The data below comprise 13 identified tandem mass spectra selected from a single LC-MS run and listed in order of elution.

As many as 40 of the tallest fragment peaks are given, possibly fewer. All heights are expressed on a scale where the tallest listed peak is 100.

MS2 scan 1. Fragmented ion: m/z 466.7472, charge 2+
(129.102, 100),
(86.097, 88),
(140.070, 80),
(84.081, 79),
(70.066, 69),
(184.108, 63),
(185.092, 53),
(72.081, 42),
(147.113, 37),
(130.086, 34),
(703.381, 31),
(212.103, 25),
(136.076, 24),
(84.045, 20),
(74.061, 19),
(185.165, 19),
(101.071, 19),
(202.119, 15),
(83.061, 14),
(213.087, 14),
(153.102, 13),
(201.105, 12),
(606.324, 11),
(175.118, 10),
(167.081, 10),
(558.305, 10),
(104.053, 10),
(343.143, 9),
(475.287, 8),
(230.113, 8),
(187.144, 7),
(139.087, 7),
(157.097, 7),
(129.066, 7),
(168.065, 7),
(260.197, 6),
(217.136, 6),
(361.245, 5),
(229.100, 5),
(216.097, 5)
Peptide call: QTPMNTLK
Est. probability: 99%
Alternative assignments: none
Monoisotopic mass: 931.4797 Da
Error: +0.2 ppm
Fragment matches:
(129.102, 100) = y(1)-H2O,
(86.097, 88) = Imm-L/I,
(140.070, 80) = none,
(84.081, 79) = Imm-K-NH3,
(70.066, 69) = Imm-P,
(184.108, 63) = none,
(185.092, 53) = none,
(72.081, 42) = none,
(147.113, 37) = y(1),
(130.086, 34) = y(1)-NH3,
(703.381, 31) = y(6),
(212.103, 25) = b(2)-H2O,
(136.076, 24) = none,
(84.045, 20) = Imm-Q-NH3,
(74.061, 19) = Imm-T,
(185.165, 19) = none,
(101.071, 19) = a(1),
(202.119, 15) = a(2),
(83.061, 14) = none,
(213.087, 14) = b(2)-NH3,
(153.102, 13) = none,
(201.105, 12) = none,
(606.324, 11) = y(5),
(175.118, 10) = none,
(167.081, 10) = none,
(558.305, 10) = none,
(104.053, 10) = Imm-M,
(343.143, 9) = int. PMN,
(475.287, 8) = y(4),
(230.113, 8) = b(2),
(187.144, 7) = none,
(139.087, 7) = none,
(157.097, 7) = none,
(129.066, 7) = none,
(168.065, 7) = none,
(260.197, 6) = y(2),
(217.136, 6) = none,
(361.245, 5) = y(3),
(229.100, 5) = none,
(216.097, 5) = none

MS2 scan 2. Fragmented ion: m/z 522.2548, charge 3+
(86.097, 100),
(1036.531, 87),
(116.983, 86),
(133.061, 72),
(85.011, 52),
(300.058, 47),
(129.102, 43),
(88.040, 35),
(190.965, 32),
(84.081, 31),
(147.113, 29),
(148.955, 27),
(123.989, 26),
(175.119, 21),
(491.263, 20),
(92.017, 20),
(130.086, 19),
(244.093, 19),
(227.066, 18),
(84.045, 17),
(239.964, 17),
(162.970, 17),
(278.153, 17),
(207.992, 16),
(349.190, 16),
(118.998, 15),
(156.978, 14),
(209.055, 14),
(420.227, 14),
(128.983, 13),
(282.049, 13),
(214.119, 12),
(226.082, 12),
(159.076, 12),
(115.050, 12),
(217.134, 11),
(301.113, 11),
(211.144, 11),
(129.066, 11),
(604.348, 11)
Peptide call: DQGIDPFGQRFER
Est. probability: 90%
Alternative assignments: none
Monoisotopic mass: 1563.7430 Da
Error: -0.3 ppm
Fragment matches:
(86.097, 100) = Imm-L/I,
(1036.531, 87) = y(8),
(116.983, 86) = none,
(133.061, 72) = none,
(85.011, 52) = none,
(300.058, 47) = none,
(129.102, 43) = none,
(88.040, 35) = a(1),
(190.965, 32) = none,
(84.081, 31) = none,
(147.113, 29) = none,
(148.955, 27) = none,
(123.989, 26) = none,
(175.119, 21) = y(1),
(491.263, 20) = none,
(92.017, 20) = none,
(130.086, 19) = none,
(244.093, 19) = b(2),
(227.066, 18) = b(2)-NH3,
(84.045, 17) = Imm-E-H2O,
(239.964, 17) = none,
(162.970, 17) = none,
(278.153, 17) = none,
(207.992, 16) = none,
(349.190, 16) = none,
(118.998, 15) = none,
(156.978, 14) = none,
(209.055, 14) = none,
(420.227, 14) = none,
(128.983, 13) = none,
(282.049, 13) = none,
(214.119, 12) = none,
(226.082, 12) = b(2)-H2O,
(159.076, 12) = none,
(115.050, 12) = none,
(217.134, 11) = none,
(301.113, 11) = b(3),
(211.144, 11) = none,
(129.066, 11) = none,
(604.348, 11) = none

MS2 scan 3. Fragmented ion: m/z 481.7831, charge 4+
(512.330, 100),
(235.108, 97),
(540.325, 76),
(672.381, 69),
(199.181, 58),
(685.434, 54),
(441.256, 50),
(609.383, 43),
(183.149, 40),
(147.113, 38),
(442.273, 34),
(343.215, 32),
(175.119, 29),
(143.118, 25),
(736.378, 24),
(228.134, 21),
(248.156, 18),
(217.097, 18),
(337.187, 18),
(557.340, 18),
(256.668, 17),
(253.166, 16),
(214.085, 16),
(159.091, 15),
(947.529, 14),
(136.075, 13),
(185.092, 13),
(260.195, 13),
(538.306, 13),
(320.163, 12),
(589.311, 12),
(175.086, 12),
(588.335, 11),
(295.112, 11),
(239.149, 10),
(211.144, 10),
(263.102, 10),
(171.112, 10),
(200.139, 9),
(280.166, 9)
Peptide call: LRGNVPLGGIFDVRPSVK
Est. probability: 90%
Alternative assignments: none
Monoisotopic mass: 1923.1054 Da
Error: -1.1 ppm
Fragment matches:
(512.330, 100) = a(5),
(235.108, 97) = none,
(540.325, 76) = b(5),
(672.381, 69) = none,
(199.181, 58) = none,
(685.434, 54) = y(6),
(441.256, 50) = b(4),
(609.383, 43) = none,
(183.149, 40) = none,
(147.113, 38) = y(1),
(442.273, 34) = none,
(343.215, 32) = none,
(175.119, 29) = none,
(143.118, 25) = none,
(736.378, 24) = none,
(228.134, 21) = int. LGG,
(248.156, 18) = none,
(217.097, 18) = none,
(337.187, 18) = none,
(557.340, 18) = none,
(256.668, 17) = none,
(253.166, 16) = b(2)-NH3,
(214.085, 16) = none,
(159.091, 15) = none,
(947.529, 14) = y(8),
(136.075, 13) = none,
(185.092, 13) = none,
(260.195, 13) = none,
(538.306, 13) = none,
(320.163, 12) = none,
(589.311, 12) = none,
(175.086, 12) = none,
(588.335, 11) = none,
(295.112, 11) = none,
(239.149, 10) = none,
(211.144, 10) = none,
(263.102, 10) = none,
(171.112, 10) = none,
(200.139, 9) = none,
(280.166, 9) = none

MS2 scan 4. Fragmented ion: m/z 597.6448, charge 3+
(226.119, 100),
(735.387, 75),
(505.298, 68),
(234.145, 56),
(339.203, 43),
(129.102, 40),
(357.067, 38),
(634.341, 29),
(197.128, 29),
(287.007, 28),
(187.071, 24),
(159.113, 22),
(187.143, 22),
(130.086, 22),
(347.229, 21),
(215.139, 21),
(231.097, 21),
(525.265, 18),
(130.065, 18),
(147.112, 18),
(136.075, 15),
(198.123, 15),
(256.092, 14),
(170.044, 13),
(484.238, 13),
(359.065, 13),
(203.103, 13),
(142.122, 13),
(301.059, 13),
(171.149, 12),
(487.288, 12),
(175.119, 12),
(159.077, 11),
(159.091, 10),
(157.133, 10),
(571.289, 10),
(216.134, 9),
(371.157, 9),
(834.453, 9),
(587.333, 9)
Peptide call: ITMPQLGESVTEGTISK
Est. probability: 99%
Alternative assignments: none
Monoisotopic mass: 1789.9132 Da
Error: -0.3 ppm
Fragment matches:
(226.119, 100) = int. PQ,
(735.387, 75) = y(7),
(505.298, 68) = y(5),
(234.145, 56) = y(2),
(339.203, 43) = int. PQL,
(129.102, 40) = y(1)-H2O,
(357.067, 38) = none,
(634.341, 29) = y(6),
(197.128, 29) = b(2)-H2O,
(287.007, 28) = none,
(187.071, 24) = int. GE,
(159.113, 22) = none,
(187.143, 22) = a(2),
(130.086, 22) = y(1)-NH3,
(347.229, 21) = y(3),
(215.139, 21) = b(2),
(231.097, 21) = int. TE,
(525.265, 18) = int. PQLGE,
(130.065, 18) = none,
(147.112, 18) = y(1),
(136.075, 15) = none,
(198.123, 15) = int. PQ-CO,
(256.092, 14) = none,
(170.044, 13) = none,
(484.238, 13) = none,
(359.065, 13) = none,
(203.103, 13) = int. TE-CO,
(142.122, 13) = none,
(301.059, 13) = none,
(171.149, 12) = none,
(487.288, 12) = y(5)-H2O,
(175.119, 12) = none,
(159.077, 11) = int. GT,
(159.091, 10) = none,
(157.133, 10) = none,
(571.289, 10) = b(5),
(216.134, 9) = y(2)-H2O,
(371.157, 9) = none,
(834.453, 9) = y(8),
(587.333, 9) = none

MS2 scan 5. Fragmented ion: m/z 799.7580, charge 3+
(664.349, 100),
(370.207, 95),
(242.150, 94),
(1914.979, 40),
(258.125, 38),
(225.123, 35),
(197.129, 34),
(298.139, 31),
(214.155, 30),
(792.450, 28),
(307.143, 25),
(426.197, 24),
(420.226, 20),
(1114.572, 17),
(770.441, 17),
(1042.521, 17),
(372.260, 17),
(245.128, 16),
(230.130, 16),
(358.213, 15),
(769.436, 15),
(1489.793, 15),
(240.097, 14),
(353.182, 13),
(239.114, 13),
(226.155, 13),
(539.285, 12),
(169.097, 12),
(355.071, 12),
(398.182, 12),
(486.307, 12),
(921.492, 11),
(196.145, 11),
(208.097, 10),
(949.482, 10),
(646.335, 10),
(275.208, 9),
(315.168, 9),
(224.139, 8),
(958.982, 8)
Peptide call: IQQIPAEQLNNNLEKPFLGCK
Est. probability: 90%
Alternative assignments: none
Monoisotopic mass: 2396.2522 Da
Error: -0.0 ppm
Fragment matches:
(664.349, 100) = y(6),
(370.207, 95) = b(3),
(242.150, 94) = b(2),
(1914.979, 40) = y(17),
(258.125, 38) = none,
(225.123, 35) = b(2)-NH3,
(197.129, 34) = none,
(298.139, 31) = int. PAE,
(214.155, 30) = a(2),
(792.450, 28) = y(7),
(307.143, 25) = y(3),
(426.197, 24) = int. PAEQ,
(420.226, 20) = y(4),
(1114.572, 17) = none,
(770.441, 17) = none,
(1042.521, 17) = none,
(372.260, 17) = none,
(245.128, 16) = int. PF,
(230.130, 16) = none,
(358.213, 15) = int. PFL,
(769.436, 15) = none,
(1489.793, 15) = y(13),
(240.097, 14) = none,
(353.182, 13) = b(3)-NH3,
(239.114, 13) = none,
(226.155, 13) = int. KP,
(539.285, 12) = int. PAEQL,
(169.097, 12) = int. PA,
(355.071, 12) = none,
(398.182, 12) = none,
(486.307, 12) = int. KPFL,
(921.492, 11) = y(8),
(196.145, 11) = none,
(208.097, 10) = none,
(949.482, 10) = y(17)-NH3^2+,
(646.335, 10) = none,
(275.208, 9) = none,
(315.168, 9) = none,
(224.139, 8) = b(2)-H2O,
(958.982, 8) = none

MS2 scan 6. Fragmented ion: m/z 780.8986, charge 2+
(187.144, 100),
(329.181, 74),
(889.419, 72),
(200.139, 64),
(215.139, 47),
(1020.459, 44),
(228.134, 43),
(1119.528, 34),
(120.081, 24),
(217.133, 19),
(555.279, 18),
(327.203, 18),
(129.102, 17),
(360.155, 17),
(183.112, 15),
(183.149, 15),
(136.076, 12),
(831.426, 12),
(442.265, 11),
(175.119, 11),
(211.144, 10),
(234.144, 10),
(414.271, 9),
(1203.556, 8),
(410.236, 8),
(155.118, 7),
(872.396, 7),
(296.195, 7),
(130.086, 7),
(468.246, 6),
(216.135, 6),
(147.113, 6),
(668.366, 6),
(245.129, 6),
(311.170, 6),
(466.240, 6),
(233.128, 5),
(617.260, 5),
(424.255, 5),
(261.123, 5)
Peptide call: TINIVMPYYGYAR
Est. probability: 99%
Alternative assignments: none
Monoisotopic mass: 1559.7806 Da
Error: +1.3 ppm
Fragment matches:
(187.144, 100) = a(2),
(329.181, 74) = b(3),
(889.419, 72) = y(7),
(200.139, 64) = int. IN-CO,
(215.139, 47) = b(2),
(1020.459, 44) = y(8),
(228.134, 43) = int. IN,
(1119.528, 34) = y(9),
(120.081, 24) = none,
(217.133, 19) = none,
(555.279, 18) = none,
(327.203, 18) = int. NIV,
(129.102, 17) = none,
(360.155, 17) = none,
(183.112, 15) = none,
(183.149, 15) = none,
(136.076, 12) = Imm-Y,
(831.426, 12) = none,
(442.265, 11) = b(4),
(175.119, 11) = y(1),
(211.144, 10) = none,
(234.144, 10) = none,
(414.271, 9) = a(4),
(1203.556, 8) = none,
(410.236, 8) = none,
(155.118, 7) = none,
(872.396, 7) = y(7)-NH3,
(296.195, 7) = none,
(130.086, 7) = none,
(468.246, 6) = none,
(216.135, 6) = none,
(147.113, 6) = none,
(668.366, 6) = none,
(245.129, 6) = none,
(311.170, 6) = b(3)-H2O,
(466.240, 6) = y(4),
(233.128, 5) = int. PY-CO,
(617.260, 5) = none,
(424.255, 5) = b(4)-H2O,
(261.123, 5) = int. PY

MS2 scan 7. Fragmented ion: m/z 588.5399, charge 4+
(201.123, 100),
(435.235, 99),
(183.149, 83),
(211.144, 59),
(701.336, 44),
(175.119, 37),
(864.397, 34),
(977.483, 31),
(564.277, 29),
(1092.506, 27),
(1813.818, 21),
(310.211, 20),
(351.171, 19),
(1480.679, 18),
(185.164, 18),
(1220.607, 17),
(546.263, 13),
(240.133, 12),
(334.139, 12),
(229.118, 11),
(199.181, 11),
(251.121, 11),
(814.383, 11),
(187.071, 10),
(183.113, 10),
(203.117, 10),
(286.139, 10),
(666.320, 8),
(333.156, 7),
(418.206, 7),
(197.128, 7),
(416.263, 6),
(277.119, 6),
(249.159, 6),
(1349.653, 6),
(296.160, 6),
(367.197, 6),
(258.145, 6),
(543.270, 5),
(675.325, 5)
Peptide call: DLPLVGEFMEKDLYHEPYR
Est. probability: 99%
Alternative assignments: none
Monoisotopic mass: 2350.1304 Da
Error: +0.1 ppm
Fragment matches:
(201.123, 100) = a(2),
(435.235, 99) = y(3),
(183.149, 83) = int. LP-CO,
(211.144, 59) = int. LP,
(701.336, 44) = y(5),
(175.119, 37) = y(1),
(864.397, 34) = y(6),
(977.483, 31) = y(7),
(564.277, 29) = y(4),
(1092.506, 27) = y(8),
(1813.818, 21) = y(14),
(310.211, 20) = int. PLV,
(351.171, 19) = y(5)^2+,
(1480.679, 18) = y(11),
(185.164, 18) = none,
(1220.607, 17) = y(9),
(546.263, 13) = y(4)-H2O,
(240.133, 12) = int. EK-H2O,
(334.139, 12) = int. GEF,
(229.118, 11) = b(2),
(199.181, 11) = none,
(251.121, 11) = none,
(814.383, 11) = y(12)^2+,
(187.071, 10) = int. GE,
(183.113, 10) = none,
(203.117, 10) = none,
(286.139, 10) = int. VGE,
(666.320, 8) = y(10)-H2O^2+,
(333.156, 7) = none,
(418.206, 7) = y(3)-NH3,
(197.128, 7) = none,
(416.263, 6) = none,
(277.119, 6) = int. EF,
(249.159, 6) = none,
(1349.653, 6) = y(10),
(296.160, 6) = none,
(367.197, 6) = none,
(258.145, 6) = int. EK,
(543.270, 5) = none,
(675.325, 5) = y(10)^2+

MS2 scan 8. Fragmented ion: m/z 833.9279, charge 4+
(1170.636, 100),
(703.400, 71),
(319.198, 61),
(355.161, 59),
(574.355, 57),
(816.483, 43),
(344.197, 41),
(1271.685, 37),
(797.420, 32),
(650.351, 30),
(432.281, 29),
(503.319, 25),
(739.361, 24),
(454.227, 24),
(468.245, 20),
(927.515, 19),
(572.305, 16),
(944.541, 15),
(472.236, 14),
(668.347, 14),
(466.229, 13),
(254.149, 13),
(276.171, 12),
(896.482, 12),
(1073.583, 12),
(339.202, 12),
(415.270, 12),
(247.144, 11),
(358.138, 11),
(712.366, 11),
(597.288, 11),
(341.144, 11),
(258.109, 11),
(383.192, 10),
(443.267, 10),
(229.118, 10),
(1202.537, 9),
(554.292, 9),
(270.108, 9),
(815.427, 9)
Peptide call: LAEGTPVFVEGSENNEFKITPEQLEAAITAK
Est. probability: 90%
Alternative assignments: none
Monoisotopic mass: 3331.6824 Da
Error: +0.0 ppm
Fragment matches:
(1170.636, 100) = y(11),
(703.400, 71) = y(7),
(319.198, 61) = y(3),
(355.161, 59) = int. PEQ,
(574.355, 57) = y(6),
(816.483, 43) = y(8),
(344.197, 41) = int. PVF,
(1271.685, 37) = y(12),
(797.420, 32) = b(8)-H2O,
(650.351, 30) = b(7)-H2O,
(432.281, 29) = y(4),
(503.319, 25) = y(5),
(739.361, 24) = none,
(454.227, 24) = b(5)-H2O,
(468.245, 20) = int. PEQL,
(927.515, 19) = y(9)-NH3,
(572.305, 16) = int. PVFVE,
(944.541, 15) = y(9),
(472.236, 14) = b(5),
(668.347, 14) = none,
(466.229, 13) = none,
(254.149, 13) = none,
(276.171, 12) = int. FK,
(896.482, 12) = b(9)-H2O,
(1073.583, 12) = y(10),
(339.202, 12) = none,
(415.270, 12) = none,
(247.144, 11) = int. VF,
(358.138, 11) = int. ENN,
(712.366, 11) = none,
(597.288, 11) = int. PEQLE,
(341.144, 11) = none,
(258.109, 11) = int. EQ,
(383.192, 10) = none,
(443.267, 10) = int. PVFV,
(229.118, 10) = int. VE,
(1202.537, 9) = none,
(554.292, 9) = none,
(270.108, 9) = none,
(815.427, 9) = b(8)

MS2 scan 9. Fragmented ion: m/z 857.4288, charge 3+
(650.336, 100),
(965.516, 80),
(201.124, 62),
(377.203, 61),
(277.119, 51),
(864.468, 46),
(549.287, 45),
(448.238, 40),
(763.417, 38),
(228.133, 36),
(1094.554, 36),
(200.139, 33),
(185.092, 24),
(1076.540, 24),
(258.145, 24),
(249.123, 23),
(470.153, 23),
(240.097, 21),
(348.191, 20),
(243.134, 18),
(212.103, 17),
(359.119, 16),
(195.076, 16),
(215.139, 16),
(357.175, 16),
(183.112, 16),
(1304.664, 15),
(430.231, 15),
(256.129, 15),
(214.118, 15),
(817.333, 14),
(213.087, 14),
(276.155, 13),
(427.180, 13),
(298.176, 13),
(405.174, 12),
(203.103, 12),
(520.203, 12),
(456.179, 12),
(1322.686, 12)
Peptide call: SIFEQDDLTTVNLETTLTTATEK
Est. probability: 99%
Alternative assignments: none
Monoisotopic mass: 2569.2647 Da
Error: -0.0 ppm
Fragment matches:
(650.336, 100) = y(6),
(965.516, 80) = y(9),
(201.124, 62) = b(2),
(377.203, 61) = y(3),
(277.119, 51) = int. FE,
(864.468, 46) = y(8),
(549.287, 45) = y(5),
(448.238, 40) = y(4),
(763.417, 38) = y(7),
(228.133, 36) = int. NL,
(1094.554, 36) = y(10),
(200.139, 33) = int. NL-CO,
(185.092, 24) = int. TT-H2O,
(1076.540, 24) = y(10)-H2O,
(258.145, 24) = y(2)-H2O,
(249.123, 23) = int. FE-CO,
(470.153, 23) = none,
(240.097, 21) = none,
(348.191, 20) = b(3),
(243.134, 18) = int. LE,
(212.103, 17) = none,
(359.119, 16) = int. QDD,
(195.076, 16) = none,
(215.139, 16) = int. LT,
(357.175, 16) = int. NLE,
(183.112, 16) = b(2)-H2O,
(1304.664, 15) = y(12)-NH3,
(430.231, 15) = y(4)-H2O,
(256.129, 15) = none,
(214.118, 15) = int. VN,
(817.333, 14) = b(7)-H2O,
(213.087, 14) = none,
(276.155, 13) = y(2),
(427.180, 13) = none,
(298.176, 13) = none,
(405.174, 12) = int. FEQ,
(203.103, 12) = int. TT,
(520.203, 12) = int. FEQD,
(456.179, 12) = none,
(1322.686, 12) = none

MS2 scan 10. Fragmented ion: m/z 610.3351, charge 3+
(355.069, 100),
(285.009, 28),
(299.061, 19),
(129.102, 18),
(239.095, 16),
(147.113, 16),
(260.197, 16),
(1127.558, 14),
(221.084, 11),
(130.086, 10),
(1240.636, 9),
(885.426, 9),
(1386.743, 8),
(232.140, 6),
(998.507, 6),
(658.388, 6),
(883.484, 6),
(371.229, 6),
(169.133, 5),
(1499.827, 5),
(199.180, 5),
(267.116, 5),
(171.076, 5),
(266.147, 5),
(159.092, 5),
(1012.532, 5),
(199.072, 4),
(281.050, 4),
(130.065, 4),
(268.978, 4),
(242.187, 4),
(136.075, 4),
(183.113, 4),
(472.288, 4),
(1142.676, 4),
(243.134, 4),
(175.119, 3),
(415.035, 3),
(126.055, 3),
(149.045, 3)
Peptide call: ESLLDEERELLLEIK
Est. probability: 90%
Alternative assignments: none
Monoisotopic mass: 1827.9830 Da
Error: +0.3 ppm
Fragment matches:
(355.069, 100) = none,
(285.009, 28) = none,
(299.061, 19) = none,
(129.102, 18) = y(1)-H2O,
(239.095, 16) = none,
(147.113, 16) = y(1),
(260.197, 16) = y(2),
(1127.558, 14) = none,
(221.084, 11) = none,
(130.086, 10) = y(1)-NH3,
(1240.636, 9) = none,
(885.426, 9) = none,
(1386.743, 8) = y(11),
(232.140, 6) = none,
(998.507, 6) = none,
(658.388, 6) = none,
(883.484, 6) = none,
(371.229, 6) = y(3)-H2O,
(169.133, 5) = none,
(1499.827, 5) = y(12),
(199.180, 5) = none,
(267.116, 5) = none,
(171.076, 5) = none,
(266.147, 5) = none,
(159.092, 5) = none,
(1012.532, 5) = none,
(199.072, 4) = b(2)-H2O,
(281.050, 4) = none,
(130.065, 4) = none,
(268.978, 4) = none,
(242.187, 4) = y(2)-H2O,
(136.075, 4) = none,
(183.113, 4) = none,
(472.288, 4) = none,
(1142.676, 4) = y(9),
(243.134, 4) = none,
(175.119, 3) = none,
(415.035, 3) = none,
(126.055, 3) = none,
(149.045, 3) = none

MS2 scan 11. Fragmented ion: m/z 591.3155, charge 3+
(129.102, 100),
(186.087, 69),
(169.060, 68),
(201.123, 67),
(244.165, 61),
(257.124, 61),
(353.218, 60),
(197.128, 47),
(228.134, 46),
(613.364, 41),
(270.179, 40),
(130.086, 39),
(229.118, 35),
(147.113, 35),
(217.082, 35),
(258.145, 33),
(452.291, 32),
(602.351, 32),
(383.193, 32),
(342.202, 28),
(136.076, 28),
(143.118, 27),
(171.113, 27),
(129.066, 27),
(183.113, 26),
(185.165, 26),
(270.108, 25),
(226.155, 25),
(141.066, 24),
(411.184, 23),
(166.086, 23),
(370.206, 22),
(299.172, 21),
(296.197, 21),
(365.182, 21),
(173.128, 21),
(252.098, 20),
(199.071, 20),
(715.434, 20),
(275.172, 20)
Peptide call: EGEILDIASELDIVQK
Est. probability: 90%
Alternative assignments: none
Monoisotopic mass: 1770.9251 Da
Error: -0.2 ppm
Fragment matches:
(129.102, 100) = y(1)-H2O,
(186.087, 69) = none,
(169.060, 68) = b(2)-H2O,
(201.123, 67) = none,
(244.165, 61) = y(4)^2+,
(257.124, 61) = none,
(353.218, 60) = none,
(197.128, 47) = none,
(228.134, 46) = none,
(613.364, 41) = none,
(270.179, 40) = none,
(130.086, 39) = y(1)-NH3,
(229.118, 35) = none,
(147.113, 35) = y(1),
(217.082, 35) = none,
(258.145, 33) = y(2)-NH3,
(452.291, 32) = none,
(602.351, 32) = y(5),
(383.193, 32) = none,
(342.202, 28) = int. ILD,
(136.076, 28) = none,
(143.118, 27) = none,
(171.113, 27) = none,
(129.066, 27) = none,
(183.113, 26) = none,
(185.165, 26) = none,
(270.108, 25) = none,
(226.155, 25) = none,
(141.066, 24) = none,
(411.184, 23) = b(4)-H2O,
(166.086, 23) = none,
(370.206, 22) = none,
(299.172, 21) = none,
(296.197, 21) = none,
(365.182, 21) = none,
(173.128, 21) = none,
(252.098, 20) = none,
(199.071, 20) = none,
(715.434, 20) = y(6),
(275.172, 20) = y(2)

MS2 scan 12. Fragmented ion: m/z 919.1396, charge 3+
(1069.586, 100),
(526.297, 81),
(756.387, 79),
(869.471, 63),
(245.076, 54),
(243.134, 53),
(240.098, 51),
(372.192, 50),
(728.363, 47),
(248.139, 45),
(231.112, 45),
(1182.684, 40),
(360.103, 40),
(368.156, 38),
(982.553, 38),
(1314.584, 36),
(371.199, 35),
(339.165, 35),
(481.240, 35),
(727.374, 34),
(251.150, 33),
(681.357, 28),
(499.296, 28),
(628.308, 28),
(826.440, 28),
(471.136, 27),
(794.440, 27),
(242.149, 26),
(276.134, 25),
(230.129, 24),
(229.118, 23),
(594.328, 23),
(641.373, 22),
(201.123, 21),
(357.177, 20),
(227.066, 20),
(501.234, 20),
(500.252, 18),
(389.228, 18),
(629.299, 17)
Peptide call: QFIEQVVEDEDLQLSIITEHIEK
Est. probability: 90%
Alternative assignments: none
Monoisotopic mass: 2754.3964 Da
Error: +0.2 ppm
Fragment matches:
(1069.586, 100) = y(9),
(526.297, 81) = y(4),
(756.387, 79) = y(6),
(869.471, 63) = y(7),
(245.076, 54) = int. ED,
(243.134, 53) = int. IE,
(240.098, 51) = none,
(372.192, 50) = b(3)-NH3,
(728.363, 47) = b(6)-NH3,
(248.139, 45) = a(2),
(231.112, 45) = none,
(1182.684, 40) = none,
(360.103, 40) = int. DED,
(368.156, 38) = int. TEH,
(982.553, 38) = y(8),
(1314.584, 36) = b(11)-H2O,
(371.199, 35) = none,
(339.165, 35) = int. EQV-H2O,
(481.240, 35) = int. ITEH,
(727.374, 34) = b(6)-H2O,
(251.150, 33) = int. HI,
(681.357, 28) = none,
(499.296, 28) = none,
(628.308, 28) = b(5)-H2O,
(826.440, 28) = b(7)-H2O,
(471.136, 27) = none,
(794.440, 27) = none,
(242.149, 26) = int. LQ,
(276.134, 25) = b(2),
(230.129, 24) = none,
(229.118, 23) = int. VE,
(594.328, 23) = none,
(641.373, 22) = none,
(201.123, 21) = int. LS,
(357.177, 20) = int. EQV,
(227.066, 20) = int. ED-H2O,
(501.234, 20) = b(4)-NH3,
(500.252, 18) = b(4)-H2O,
(389.228, 18) = none,
(629.299, 17) = none

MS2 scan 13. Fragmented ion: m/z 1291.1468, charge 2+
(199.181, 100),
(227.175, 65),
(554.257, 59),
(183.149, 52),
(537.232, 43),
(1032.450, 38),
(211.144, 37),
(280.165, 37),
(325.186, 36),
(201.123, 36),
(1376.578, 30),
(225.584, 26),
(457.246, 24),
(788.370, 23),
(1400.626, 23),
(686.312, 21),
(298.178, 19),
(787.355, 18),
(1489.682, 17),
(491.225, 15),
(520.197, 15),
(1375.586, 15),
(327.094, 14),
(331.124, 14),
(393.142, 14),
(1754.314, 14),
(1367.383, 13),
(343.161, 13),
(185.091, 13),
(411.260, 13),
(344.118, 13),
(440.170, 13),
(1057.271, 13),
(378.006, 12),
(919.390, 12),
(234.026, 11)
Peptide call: LIISPLNNDLIDDINMTNDYFK
Est. probability: 90%
Alternative assignments: none
Monoisotopic mass: 2580.2782 Da
Error: +0.3 ppm
Fragment matches:
(199.181, 100) = a(2),
(227.175, 65) = b(2),
(554.257, 59) = y(4)-H2O,
(183.149, 52) = none,
(537.232, 43) = none,
(1032.450, 38) = y(8),
(211.144, 37) = none,
(280.165, 37) = int. ISP-H2O,
(325.186, 36) = int. PLN,
(201.123, 36) = none,
(1376.578, 30) = none,
(225.584, 26) = none,
(457.246, 24) = y(3),
(788.370, 23) = none,
(1400.626, 23) = none,
(686.312, 21) = y(5),
(298.178, 19) = int. ISP,
(787.355, 18) = y(6),
(1489.682, 17) = none,
(491.225, 15) = none,
(520.197, 15) = none,
(1375.586, 15) = y(11),
(327.094, 14) = none,
(331.124, 14) = int. TND,
(393.142, 14) = int. NDY,
(1754.314, 14) = none,
(1367.383, 13) = none,
(343.161, 13) = int. NDL,
(185.091, 13) = none,
(411.260, 13) = int. IISP,
(344.118, 13) = int. NND,
(440.170, 13) = none,
(1057.271, 13) = none,
(378.006, 12) = none,
(919.390, 12) = none,
(234.026, 11) = none

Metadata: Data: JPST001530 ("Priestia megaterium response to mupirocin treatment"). Sample organism: Priestia megaterium NBRC 15308 = ATCC 14581. Conditions of this sample: strain: NBRC 15308 (ATCC 14581). The enzyme used for digestion was trypsin. The data come from Q Exactive.